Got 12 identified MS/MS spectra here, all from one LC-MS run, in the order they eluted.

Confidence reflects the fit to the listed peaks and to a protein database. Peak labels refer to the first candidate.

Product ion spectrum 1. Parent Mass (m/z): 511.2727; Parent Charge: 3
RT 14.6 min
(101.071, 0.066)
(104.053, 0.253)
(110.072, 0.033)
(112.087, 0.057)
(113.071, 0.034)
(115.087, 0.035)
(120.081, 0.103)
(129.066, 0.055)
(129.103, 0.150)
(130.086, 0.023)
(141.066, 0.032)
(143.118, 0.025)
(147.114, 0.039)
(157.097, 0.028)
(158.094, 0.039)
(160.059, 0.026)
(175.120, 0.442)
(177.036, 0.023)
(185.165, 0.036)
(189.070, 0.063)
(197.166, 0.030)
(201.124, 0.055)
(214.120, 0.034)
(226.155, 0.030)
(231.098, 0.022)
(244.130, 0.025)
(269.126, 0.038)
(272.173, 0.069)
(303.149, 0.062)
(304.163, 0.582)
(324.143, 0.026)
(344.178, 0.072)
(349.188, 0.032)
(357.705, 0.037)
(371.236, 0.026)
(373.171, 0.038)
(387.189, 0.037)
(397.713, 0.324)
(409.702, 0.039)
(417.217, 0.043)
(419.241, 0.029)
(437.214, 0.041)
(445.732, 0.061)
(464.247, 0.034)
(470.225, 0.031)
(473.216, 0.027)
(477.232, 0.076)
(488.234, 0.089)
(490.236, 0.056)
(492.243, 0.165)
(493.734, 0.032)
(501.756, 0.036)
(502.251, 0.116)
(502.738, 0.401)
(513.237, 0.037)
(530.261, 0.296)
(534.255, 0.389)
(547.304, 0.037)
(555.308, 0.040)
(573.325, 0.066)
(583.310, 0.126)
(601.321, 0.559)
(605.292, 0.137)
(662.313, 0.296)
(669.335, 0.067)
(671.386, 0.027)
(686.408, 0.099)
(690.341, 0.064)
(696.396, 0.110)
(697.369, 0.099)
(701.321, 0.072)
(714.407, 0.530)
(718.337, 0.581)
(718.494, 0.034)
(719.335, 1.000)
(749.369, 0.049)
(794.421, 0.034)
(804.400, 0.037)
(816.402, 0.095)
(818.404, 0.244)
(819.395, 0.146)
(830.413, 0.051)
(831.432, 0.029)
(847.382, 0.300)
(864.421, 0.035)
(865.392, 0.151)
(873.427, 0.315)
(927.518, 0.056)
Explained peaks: y1 +K at 147.114, y4 +SQD at 477.232, y5 +G at 534.255, y6 +A at 605.292, y6²⁺ at 303.149, y7 +G at 662.313, y8 +G at 719.335, y9 +V at 818.404, y9²⁺ at 409.702, b3 +KEE at 387.189, b4 +T at 488.234, b5 +I at 601.321, b6 +I at 714.407, b6²⁺ at 357.705, b9 +VGG at 927.518, y1-H2O at 129.103, y1-NH3 at 130.086, y2-H2O at 244.130, y3-NH3 at 373.171, y8-H2O at 701.321, b4-H2O at 470.225, b5-H2O at 583.310, b6-H2O at 696.396, a5 at 573.325, a6 at 686.408, VGG internal at 214.120, immonium Q at 101.071
Likeliest peptide: KEETIIVGGAGSQDK, secure
Explained intensity: 42%

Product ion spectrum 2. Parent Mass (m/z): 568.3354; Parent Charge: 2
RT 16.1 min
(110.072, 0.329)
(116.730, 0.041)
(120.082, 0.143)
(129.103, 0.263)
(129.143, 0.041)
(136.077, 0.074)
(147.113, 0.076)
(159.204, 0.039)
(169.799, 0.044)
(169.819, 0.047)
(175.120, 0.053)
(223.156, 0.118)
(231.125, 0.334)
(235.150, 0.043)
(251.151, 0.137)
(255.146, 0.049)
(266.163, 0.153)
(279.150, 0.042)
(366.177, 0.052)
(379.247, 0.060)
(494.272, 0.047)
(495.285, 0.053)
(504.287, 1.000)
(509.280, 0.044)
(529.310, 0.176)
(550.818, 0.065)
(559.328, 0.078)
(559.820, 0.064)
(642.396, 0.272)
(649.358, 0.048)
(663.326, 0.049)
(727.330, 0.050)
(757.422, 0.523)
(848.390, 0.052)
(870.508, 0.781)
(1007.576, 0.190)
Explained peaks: y1 +R at 175.120, y5 at 529.310, y6 +I at 642.396, y7 +D at 757.422, y8 +L at 870.508, y9 +H at 1007.576, y9²⁺ at 504.287, b2 +KH at 266.163, b3 +L at 379.247, b4 +D at 494.272, y2-NH3 at 255.146, y9-H2O²⁺ at 495.285, parent-H2O²⁺ at 559.328, parent-NH3²⁺ at 559.820, HL-CO internal at 223.156, HL internal at 251.151, HLD internal at 366.177, immonium H at 110.072
Likeliest peptide: KHLDIGLSPR, secure
Explained intensity: 73% | From protein: Methyl-accepting chemotaxis protein (MCP) signalling domain-containing protein (SAMN02745219_00169, A0A1M6AJB6) | Protein positions: 99-108

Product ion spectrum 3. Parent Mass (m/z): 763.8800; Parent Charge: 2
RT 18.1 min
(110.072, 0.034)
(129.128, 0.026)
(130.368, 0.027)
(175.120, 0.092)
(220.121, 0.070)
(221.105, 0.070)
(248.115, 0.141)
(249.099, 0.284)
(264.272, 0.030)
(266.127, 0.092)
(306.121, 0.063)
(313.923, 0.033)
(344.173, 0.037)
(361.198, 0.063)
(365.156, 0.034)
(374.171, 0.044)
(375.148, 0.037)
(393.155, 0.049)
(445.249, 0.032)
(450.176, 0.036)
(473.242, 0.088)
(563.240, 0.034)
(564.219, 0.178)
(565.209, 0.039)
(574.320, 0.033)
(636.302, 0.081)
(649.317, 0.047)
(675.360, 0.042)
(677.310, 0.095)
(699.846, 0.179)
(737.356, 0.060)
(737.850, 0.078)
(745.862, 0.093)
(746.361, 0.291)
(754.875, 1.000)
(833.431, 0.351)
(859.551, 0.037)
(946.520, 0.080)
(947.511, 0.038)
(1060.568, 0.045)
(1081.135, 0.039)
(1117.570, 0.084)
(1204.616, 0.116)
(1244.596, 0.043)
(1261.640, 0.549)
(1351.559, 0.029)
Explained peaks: y1 +R at 175.120, y2 +W at 361.198, y4 +NV at 574.320, y5 +T at 675.360, y7 +GT at 833.431, y8 +I at 946.520, y9 +N at 1060.568, y10 +G at 1117.570, y11 +S at 1204.616, y12 +G at 1261.640, y13²⁺ +H at 699.846, b2 +QH at 266.127, y2-NH3 at 344.173, y12-NH3 at 1244.596, b2-H2O at 248.115, b2-NH3 at 249.099, b3-NH3 at 306.121, b4-NH3 at 393.155, b5-NH3 at 450.176, b6-H2O at 563.240, b6-NH3 at 564.219, b7-NH3 at 677.310, parent-H2O²⁺ at 754.875, GTTN internal at 374.171, immonium H at 110.072
Likeliest peptide: QHGSGNIGTTNVWR, secure
Explained intensity: 75% | From protein: Glycerol-3-phosphate acyltransferase (plsY, A0A1M6HI56) | Protein positions: 31-44

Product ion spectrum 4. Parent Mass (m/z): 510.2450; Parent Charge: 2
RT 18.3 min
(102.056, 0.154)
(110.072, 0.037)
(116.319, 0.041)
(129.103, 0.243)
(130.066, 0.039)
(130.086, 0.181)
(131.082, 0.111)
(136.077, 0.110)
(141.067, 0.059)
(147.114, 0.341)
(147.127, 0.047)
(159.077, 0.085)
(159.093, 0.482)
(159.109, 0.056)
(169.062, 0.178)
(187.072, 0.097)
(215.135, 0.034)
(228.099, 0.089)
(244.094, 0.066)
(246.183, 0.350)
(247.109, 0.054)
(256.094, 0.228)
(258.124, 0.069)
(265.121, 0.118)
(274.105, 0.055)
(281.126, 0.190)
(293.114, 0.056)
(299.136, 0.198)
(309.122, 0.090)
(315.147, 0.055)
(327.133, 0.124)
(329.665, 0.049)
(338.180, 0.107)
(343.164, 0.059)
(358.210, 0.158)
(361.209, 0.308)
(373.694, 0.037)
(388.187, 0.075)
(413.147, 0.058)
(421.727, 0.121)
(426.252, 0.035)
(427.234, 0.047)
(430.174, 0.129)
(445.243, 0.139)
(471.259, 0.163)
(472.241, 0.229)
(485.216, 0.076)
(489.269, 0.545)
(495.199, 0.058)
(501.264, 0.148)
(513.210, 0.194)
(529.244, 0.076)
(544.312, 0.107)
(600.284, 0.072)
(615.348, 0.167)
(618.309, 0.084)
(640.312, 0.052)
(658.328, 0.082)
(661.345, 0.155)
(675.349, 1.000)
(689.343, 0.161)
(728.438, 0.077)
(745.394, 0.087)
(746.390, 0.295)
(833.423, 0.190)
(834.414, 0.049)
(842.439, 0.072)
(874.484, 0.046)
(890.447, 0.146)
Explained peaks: y1 +K at 147.114, y2 +V at 246.183, y3 +D at 361.209, y4 +Q at 489.269, y5 +W at 675.349, y5²⁺ at 338.180, y6 +A at 746.390, y6²⁺ at 373.694, y7 +S at 833.423, y8 +G at 890.447, b2 +EG at 187.072, b3 +S at 274.105, y1-H2O at 129.103, y1-NH3 at 130.086, y4-H2O at 471.259, y4-NH3 at 472.241, y5-NH3 at 658.328, y5-NH3²⁺ at 329.665, b2-H2O at 169.062, b3-H2O at 256.094, b4-H2O at 327.133, b5-H2O at 513.210, a1 at 102.056, a2 at 159.077, QD internal at 244.094, AW internal at 258.124, WQ internal at 315.147, QDV internal at 343.164, WQD internal at 430.174, WQDV internal at 529.244, immonium W at 159.093
Likeliest peptide: EGSAWQDVK, secure
Explained intensity: 65% | From protein: Adenine deaminase (ade, A0A1M6IH43) | Protein positions: 259-267

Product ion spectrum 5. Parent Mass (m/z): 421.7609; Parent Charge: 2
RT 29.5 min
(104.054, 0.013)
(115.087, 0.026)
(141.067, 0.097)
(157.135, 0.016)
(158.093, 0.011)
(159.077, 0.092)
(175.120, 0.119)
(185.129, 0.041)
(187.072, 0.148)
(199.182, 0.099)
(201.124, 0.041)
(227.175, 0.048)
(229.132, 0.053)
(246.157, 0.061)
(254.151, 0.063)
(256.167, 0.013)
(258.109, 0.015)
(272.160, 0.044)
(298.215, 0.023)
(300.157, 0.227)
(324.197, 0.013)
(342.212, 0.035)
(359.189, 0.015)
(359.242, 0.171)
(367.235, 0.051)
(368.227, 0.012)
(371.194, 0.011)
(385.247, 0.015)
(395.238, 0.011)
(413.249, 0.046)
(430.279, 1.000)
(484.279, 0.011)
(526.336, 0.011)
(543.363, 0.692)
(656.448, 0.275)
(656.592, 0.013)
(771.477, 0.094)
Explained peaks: y1 +R at 175.120, y2 +A at 246.157, y3 +L at 359.242, y4 +A at 430.279, y5 +L at 543.363, y6 +L at 656.448, y7 +D at 771.477, b2 +AD at 187.072, b3 +L at 300.157, b5 +LA at 484.279, y1-NH3 at 158.093, y2-NH3 at 229.132, y3-NH3 at 342.212, y5-NH3 at 526.336, a2 at 159.077, a3 at 272.160, parent-NH3²⁺ at 413.249, LA-CO internal at 157.135, LA internal at 185.129, LL-CO internal at 199.182, LL internal at 227.175, ALA internal at 256.167, LLA internal at 298.215
Likeliest peptide: ADLLALAR, secure
Explained intensity: 89% | From protein: Cyclic dehypoxanthine futalosine synthase (mqnC, A0A1M6J5X2) | Protein positions: 25-32

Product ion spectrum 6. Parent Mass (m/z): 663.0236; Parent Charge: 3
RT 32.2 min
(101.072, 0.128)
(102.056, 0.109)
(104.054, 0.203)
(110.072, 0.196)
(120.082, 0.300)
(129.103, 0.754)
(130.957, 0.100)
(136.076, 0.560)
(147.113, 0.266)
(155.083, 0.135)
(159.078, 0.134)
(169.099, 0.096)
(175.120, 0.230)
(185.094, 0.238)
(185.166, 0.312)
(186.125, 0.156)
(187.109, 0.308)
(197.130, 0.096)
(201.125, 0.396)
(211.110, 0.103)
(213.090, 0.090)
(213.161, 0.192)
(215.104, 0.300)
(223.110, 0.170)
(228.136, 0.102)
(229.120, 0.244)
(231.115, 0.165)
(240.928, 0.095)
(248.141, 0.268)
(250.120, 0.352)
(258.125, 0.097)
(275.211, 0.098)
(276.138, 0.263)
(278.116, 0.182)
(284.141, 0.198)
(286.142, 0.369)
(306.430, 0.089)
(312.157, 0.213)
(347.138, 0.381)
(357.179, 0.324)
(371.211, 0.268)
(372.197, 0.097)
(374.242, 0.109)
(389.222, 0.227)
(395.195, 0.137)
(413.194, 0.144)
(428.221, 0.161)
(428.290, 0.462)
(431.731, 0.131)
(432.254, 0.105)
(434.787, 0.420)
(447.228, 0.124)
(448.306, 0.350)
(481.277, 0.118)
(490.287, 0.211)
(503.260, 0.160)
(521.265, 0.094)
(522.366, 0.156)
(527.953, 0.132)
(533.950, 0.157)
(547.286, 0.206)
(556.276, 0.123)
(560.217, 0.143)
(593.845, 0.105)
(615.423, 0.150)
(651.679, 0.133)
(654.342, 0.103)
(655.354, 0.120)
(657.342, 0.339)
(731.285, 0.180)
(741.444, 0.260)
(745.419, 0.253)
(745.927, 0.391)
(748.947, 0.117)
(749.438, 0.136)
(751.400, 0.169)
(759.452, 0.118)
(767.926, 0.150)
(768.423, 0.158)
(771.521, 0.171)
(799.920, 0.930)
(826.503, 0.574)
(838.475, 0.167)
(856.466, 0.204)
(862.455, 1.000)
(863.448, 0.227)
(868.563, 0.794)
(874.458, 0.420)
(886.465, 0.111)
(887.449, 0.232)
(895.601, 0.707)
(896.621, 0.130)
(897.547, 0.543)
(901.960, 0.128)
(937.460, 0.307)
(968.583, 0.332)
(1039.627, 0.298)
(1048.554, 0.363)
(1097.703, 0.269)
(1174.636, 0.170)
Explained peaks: y1 +K at 147.113, y2 +K at 275.211, y5 +QVL at 615.423, y7 +GV at 771.521, y8 +P at 868.563, y8²⁺ at 434.787, y10 +GN at 1039.627, y11²⁺ +M(ox) at 593.845, y13²⁺ +WE at 751.400, y14²⁺ +P at 799.920, y15²⁺ +L at 856.466, b2 +QF at 276.138, b3 +L at 389.222, y1-H2O at 129.103, y14-CH4SO²⁺ at 767.926, b2-H2O at 258.125, b3-H2O at 371.211, b3-NH3 at 372.197, b5-H2O at 654.342, a1 at 101.072, a2 at 248.141, parent-NH3³⁺ at 657.342, PGVQV internal at 481.277, PWEM(ox) internal at 560.217, PWEM(ox)GN internal at 731.285, immonium E at 102.056, immonium M at 104.054, immonium F at 120.082, y14-CH4SO²⁺+i at 768.423
Likeliest peptide: QFLPWEM(ox)GNPGVQVLKK, secure
Explained intensity: 31% | From protein: Glycolate oxidase (SAMN02745219_02946, A0A1M6KQQ4) | Protein positions: 425-441

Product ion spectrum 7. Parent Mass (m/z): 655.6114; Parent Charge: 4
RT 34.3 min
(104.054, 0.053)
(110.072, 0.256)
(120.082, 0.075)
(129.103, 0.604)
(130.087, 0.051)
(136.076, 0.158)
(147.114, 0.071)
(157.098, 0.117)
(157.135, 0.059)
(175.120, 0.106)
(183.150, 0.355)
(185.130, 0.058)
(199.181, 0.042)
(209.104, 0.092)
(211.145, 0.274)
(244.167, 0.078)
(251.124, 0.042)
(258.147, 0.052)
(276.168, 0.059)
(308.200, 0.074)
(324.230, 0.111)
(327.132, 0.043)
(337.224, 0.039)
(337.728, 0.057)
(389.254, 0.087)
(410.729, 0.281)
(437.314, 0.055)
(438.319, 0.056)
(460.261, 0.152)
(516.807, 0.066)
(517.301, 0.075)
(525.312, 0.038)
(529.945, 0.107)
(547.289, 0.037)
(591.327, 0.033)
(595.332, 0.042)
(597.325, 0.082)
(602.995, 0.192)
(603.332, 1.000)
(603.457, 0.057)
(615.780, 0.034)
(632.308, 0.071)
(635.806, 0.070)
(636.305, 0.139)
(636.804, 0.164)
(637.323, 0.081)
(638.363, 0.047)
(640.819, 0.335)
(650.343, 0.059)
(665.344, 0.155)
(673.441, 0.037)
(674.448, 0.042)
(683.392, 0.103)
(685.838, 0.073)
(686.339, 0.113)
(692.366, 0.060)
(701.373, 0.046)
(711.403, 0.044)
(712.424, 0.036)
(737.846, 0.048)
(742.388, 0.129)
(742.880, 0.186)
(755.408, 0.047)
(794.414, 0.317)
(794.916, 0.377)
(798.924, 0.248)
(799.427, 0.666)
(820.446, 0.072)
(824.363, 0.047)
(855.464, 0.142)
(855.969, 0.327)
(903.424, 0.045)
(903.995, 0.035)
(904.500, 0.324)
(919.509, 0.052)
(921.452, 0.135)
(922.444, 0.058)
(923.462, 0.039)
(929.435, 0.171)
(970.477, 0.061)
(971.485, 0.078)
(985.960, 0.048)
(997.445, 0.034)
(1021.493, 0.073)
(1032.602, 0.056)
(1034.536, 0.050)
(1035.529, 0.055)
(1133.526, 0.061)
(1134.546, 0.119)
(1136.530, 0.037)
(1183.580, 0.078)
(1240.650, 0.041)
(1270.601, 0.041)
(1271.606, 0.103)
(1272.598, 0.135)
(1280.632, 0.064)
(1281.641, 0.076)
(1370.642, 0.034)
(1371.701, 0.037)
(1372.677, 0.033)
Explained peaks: y1 +R at 175.120, y7 at 923.462, y9 +PY at 1183.580, y10 +P at 1280.632, y10²⁺ at 640.819, y13²⁺ +PPL at 794.414, y13³⁺ at 529.945, b2 +AH at 209.104, b6 at 683.392, b7 +H at 820.446, b7²⁺ at 410.729, b8²⁺ +V at 460.261, b9 +I at 1032.602, b9²⁺ at 516.807, y10-NH3²⁺ at 632.308, IPP internal at 308.200, immonium H at 110.072, immonium F at 120.082, immonium Y at 136.076, y13²⁺+i at 794.916, y10+i at 1281.641
Likeliest peptide: AHLTIFHVIPPLPPYVNKYEDR, probable
Explained intensity: 25% | From protein: Universal stress protein family protein (SAMN02745219_02505, A0A1M6J4N6) | Protein positions: 31-52

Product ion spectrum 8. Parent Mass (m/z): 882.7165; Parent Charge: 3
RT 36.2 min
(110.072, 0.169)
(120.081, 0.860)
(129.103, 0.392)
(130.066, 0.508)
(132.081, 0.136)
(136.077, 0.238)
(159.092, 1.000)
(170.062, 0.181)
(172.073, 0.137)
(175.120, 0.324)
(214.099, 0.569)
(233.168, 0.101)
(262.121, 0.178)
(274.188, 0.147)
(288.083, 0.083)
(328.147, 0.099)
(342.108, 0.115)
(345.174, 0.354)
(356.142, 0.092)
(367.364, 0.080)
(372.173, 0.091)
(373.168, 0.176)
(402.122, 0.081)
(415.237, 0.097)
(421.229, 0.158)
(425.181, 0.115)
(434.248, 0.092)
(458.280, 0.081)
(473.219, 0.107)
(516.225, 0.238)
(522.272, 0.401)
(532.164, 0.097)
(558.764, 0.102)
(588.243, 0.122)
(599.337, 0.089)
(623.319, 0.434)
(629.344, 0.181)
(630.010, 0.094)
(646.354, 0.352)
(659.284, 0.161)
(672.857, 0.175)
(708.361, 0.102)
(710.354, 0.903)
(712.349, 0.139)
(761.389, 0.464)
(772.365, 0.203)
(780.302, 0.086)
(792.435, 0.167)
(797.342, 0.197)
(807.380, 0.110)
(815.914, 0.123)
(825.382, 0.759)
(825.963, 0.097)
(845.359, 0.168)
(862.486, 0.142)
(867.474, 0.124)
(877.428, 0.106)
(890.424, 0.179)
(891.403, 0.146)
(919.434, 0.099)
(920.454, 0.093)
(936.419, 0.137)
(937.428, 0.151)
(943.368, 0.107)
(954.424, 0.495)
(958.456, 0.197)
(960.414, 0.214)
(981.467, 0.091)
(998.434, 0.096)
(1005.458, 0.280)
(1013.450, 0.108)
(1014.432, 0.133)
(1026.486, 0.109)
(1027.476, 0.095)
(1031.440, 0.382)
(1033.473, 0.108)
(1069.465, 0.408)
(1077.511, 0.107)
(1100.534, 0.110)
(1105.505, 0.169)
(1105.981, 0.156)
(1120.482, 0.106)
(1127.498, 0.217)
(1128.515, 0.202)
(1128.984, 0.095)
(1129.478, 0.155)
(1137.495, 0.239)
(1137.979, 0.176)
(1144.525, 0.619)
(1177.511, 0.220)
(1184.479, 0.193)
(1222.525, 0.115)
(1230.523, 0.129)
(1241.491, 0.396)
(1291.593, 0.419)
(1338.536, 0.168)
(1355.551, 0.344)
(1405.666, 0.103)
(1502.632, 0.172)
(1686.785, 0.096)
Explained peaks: y1 +R at 175.120, y2 +V at 274.188, y3 +M(ox) at 421.229, y4 +T at 522.272, y5 +T at 623.319, y6 +S at 710.354, y7 +D at 825.382, y8 +E at 954.424, y9 +D at 1069.465, y10 +D at 1184.479, y11 +G at 1241.491, y12 +N at 1355.551, y13 +F at 1502.632, y20²⁺ at 1137.495, y21²⁺ +W at 1230.523, b2 +WW at 373.168, b6 at 797.342, b7 +Y at 960.414, b8 +A at 1031.440, b8²⁺ at 516.225, b9 +L at 1144.525, b10 +F at 1291.593, y6-CH4SO at 646.354, y7-H2O at 807.380, y8-CH4SO at 890.424, y8-H2O at 936.419, y9-CH4SO at 1005.458, y10-CH4SO at 1120.482, y11-CH4SO at 1177.511, y12-NH3 at 1338.536, y20-NH3²⁺ at 1128.984, a2 at 345.174, NG internal at 172.073, FN internal at 262.121, GDD internal at 288.083, DATH internal at 425.181, ATHY internal at 473.219, immonium H at 110.072, immonium F at 120.081, immonium Y at 136.077, immonium W at 159.092, y8-H2O+i at 937.428, y20-NH3²⁺+i at 1129.478
Likeliest peptide: WWDATHYALFNGDDEDSTTM(ox)VR, secure
Explained intensity: 60% | From protein: Fe-S oxidoreductase (SAMN02745219_02671, A0A1M6JQL7) | Protein positions: 203-224

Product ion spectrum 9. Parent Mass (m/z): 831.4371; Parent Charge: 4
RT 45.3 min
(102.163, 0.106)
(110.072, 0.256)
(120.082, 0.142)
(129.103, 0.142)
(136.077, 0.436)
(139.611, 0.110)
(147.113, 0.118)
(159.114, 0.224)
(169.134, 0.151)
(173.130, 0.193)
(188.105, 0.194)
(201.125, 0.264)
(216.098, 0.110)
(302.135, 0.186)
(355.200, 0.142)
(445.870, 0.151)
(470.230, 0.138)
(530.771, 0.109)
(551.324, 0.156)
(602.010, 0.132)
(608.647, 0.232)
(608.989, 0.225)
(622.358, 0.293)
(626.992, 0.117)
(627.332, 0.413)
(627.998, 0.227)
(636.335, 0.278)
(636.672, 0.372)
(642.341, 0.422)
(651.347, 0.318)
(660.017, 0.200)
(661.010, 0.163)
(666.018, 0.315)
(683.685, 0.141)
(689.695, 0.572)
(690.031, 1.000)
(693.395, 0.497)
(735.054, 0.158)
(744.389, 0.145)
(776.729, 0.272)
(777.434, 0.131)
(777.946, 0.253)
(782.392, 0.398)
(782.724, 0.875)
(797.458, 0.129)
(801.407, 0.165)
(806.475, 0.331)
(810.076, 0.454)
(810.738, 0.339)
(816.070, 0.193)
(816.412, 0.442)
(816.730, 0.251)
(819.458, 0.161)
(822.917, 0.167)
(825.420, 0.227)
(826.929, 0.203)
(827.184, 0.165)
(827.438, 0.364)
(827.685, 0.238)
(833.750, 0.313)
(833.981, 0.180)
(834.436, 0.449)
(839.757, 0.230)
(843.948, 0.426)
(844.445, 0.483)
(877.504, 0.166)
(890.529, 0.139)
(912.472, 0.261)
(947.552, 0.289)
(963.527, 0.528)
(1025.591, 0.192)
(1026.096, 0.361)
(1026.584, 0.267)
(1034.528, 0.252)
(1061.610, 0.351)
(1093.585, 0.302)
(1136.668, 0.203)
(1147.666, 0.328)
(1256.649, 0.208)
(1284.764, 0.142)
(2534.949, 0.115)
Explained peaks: y1 +K at 147.113, y4 +YLQ at 551.324, y5 +A at 622.358, y6 +A at 693.395, y7 +I at 806.475, y8 +A at 877.504, y10 +DT at 1093.585, y11 +Y at 1256.649, b3 +VSD at 302.135, b15²⁺ at 843.948, b16²⁺ +H at 912.472, b16³⁺ at 608.647, b17³⁺ +T at 642.341, b18³⁺ +A at 666.018, b19³⁺ +A at 689.695, b21³⁺ +YD at 782.392, b22³⁺ +T at 816.070, b23³⁺ +A at 839.757, y1-H2O at 129.103, a2 at 159.114, parent-H2O⁴⁺ at 826.929, parent-NH3⁴⁺ at 827.184, immonium H at 110.072, immonium F at 120.082, immonium Y at 136.077, b19³⁺+i at 690.031, b21³⁺+i at 782.724, parent-NH3⁴⁺+i at 827.438, parent-NH3⁴⁺+2i at 827.685, b15²⁺+i at 844.445
Likeliest peptide: VSDDLRLELAREAFAHTAAYDTAIAAYLQK, probable
Explained intensity: 46% | From protein: Bifunctional purine biosynthesis protein PurH (purH, A0A1M6IV41) | Protein positions: 159-188

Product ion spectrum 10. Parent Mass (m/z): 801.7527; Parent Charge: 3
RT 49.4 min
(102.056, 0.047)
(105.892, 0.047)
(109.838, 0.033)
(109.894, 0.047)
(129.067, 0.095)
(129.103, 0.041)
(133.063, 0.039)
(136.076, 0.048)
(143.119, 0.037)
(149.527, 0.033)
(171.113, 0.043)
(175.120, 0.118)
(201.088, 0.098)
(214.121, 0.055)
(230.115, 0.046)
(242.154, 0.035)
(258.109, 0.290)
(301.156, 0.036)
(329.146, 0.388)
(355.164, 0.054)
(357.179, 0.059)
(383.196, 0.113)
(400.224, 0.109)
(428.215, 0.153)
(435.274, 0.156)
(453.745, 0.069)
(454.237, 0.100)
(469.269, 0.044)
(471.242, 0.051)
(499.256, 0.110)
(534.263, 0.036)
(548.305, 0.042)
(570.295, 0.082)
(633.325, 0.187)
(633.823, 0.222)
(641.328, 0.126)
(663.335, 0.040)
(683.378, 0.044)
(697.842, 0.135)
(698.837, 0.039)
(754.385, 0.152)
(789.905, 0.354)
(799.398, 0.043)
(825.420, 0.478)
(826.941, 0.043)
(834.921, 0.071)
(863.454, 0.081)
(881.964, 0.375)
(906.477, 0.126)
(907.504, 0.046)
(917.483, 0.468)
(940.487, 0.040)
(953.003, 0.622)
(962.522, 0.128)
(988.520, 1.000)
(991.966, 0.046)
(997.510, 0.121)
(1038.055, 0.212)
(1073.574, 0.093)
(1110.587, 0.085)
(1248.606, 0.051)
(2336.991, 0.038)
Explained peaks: y1 +R at 175.120, y3 +FL at 435.274, y7 at 906.477, y7²⁺ at 453.745, y10²⁺ +PFD at 633.325, y11²⁺ +E at 697.842, y12²⁺ +L at 754.385, y13²⁺ +A at 789.905, y14²⁺ +A at 825.420, y15²⁺ +L at 881.964, y16²⁺ +A at 917.483, y17²⁺ +A at 953.003, y18²⁺ +A at 988.520, y19²⁺ +V at 1038.055, y20²⁺ +A at 1073.574, b2 +AG at 129.067, b3 +E at 258.109, b4 +A at 329.146, b5 +V at 428.215, b6 +A at 499.256, b7 +A at 570.295, b8 +A at 641.328, y10-NH3 at 1248.606, a3 at 230.115, a5 at 400.224, AV-CO internal at 143.119, AV internal at 171.113, EA internal at 201.088, AAA internal at 214.121, GEAV internal at 357.179, immonium E at 102.056, y10²⁺+i at 633.823
Likeliest peptide: AGEAVAAALAALEPFDERADFLR, secure
Explained intensity: 80% | From protein: Farnesyl diphosphate synthase (SAMN02745219_02213, A0A1M6I681) | Protein positions: 263-285
Likely also present: AADGGLRDALGILDQAAAYGNMVVTVDHVHR/4 at m/z 802.16, with y4 at 548.305, y5 at 663.335, y7 at 863.454, b10 at 940.487, y8 at 962.522, b11 at 997.510

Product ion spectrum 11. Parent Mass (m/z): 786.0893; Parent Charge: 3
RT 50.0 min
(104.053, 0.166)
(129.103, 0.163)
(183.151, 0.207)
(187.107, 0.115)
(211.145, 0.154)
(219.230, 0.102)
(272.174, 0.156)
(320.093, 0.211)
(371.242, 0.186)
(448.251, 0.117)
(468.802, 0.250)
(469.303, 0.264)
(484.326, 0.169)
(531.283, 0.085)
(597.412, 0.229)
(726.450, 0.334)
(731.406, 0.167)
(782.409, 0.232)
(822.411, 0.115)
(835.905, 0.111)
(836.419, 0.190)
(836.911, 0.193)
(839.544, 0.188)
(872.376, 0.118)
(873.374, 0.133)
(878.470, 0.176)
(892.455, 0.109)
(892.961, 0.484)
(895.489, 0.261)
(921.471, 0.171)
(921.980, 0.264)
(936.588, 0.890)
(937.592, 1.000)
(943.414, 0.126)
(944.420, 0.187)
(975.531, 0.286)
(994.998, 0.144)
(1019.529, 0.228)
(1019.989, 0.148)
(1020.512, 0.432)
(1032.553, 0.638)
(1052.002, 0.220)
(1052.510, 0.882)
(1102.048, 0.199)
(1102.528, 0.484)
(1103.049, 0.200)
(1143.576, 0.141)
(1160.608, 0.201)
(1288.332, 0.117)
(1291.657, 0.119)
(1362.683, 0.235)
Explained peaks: y4 at 531.283, y6 +SL at 731.406, y7 +F at 878.470, y8 +P at 975.531, y9 +G at 1032.553, y10 +Q at 1160.608, y11 +M at 1291.657, y12 +A at 1362.683, b8 at 782.409, b9 +I at 895.489, y10-NH3 at 1143.576, y15-H2O²⁺ at 836.419, y15-NH3²⁺ at 836.911, immonium M at 104.053
Likeliest peptide: QLGLSPADIVAMQGPFSLELNR, probable
Explained intensity: 24% | From protein: Cobalt-precorrin 6A reductase (SAMN02745219_00949, A0A1M6DKD1) | Protein positions: 168-189

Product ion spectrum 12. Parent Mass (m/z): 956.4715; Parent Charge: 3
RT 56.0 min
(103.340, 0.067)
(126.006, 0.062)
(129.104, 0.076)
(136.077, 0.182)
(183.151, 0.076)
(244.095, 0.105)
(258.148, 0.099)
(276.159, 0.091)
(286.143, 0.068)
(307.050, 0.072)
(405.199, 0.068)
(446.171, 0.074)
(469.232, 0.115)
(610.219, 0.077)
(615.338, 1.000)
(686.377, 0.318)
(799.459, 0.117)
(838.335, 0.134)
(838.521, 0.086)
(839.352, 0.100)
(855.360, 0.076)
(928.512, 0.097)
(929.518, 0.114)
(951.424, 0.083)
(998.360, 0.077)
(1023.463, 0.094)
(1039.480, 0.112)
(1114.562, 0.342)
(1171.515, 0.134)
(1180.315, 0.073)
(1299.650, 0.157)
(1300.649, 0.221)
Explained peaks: y2 +EK at 276.159, y3 +E at 405.199, y5 +PL at 615.338, y6 +A at 686.377, y7 +L at 799.459, y8 +E at 928.512, y10 +GE at 1114.562, y12 +GQ at 1299.650, b2 +EN at 244.095, b7 at 855.360, b9 +IA at 1039.480, y1-H2O at 129.104, y2-H2O at 258.148, b4-H2O at 446.171, b5-NH3 at 610.219, b7-NH3 at 838.335, b8-NH3 at 951.424, VAD internal at 286.143, PLEE internal at 469.232, immonium Y at 136.077, y8+i at 929.518, y12+i at 1300.649
Likeliest peptide: ENYGYEVIAMVADLGQGEELAPLEEK, probable
Explained intensity: 82%

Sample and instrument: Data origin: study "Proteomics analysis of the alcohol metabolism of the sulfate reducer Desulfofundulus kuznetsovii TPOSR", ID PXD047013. Sample organism: Desulfofundulus sp. TPOSR. Recorded for this sample: strain: TPOSR (DSM 110707); genome: GCF_011393055.1; material: cells; treatment: lactate (20 mM) as electron donor; time: mid-exponential phase. Cleavage enzyme: trypsin. Mass spectrometer Orbitrap Exploris 480, fragmentation HCD.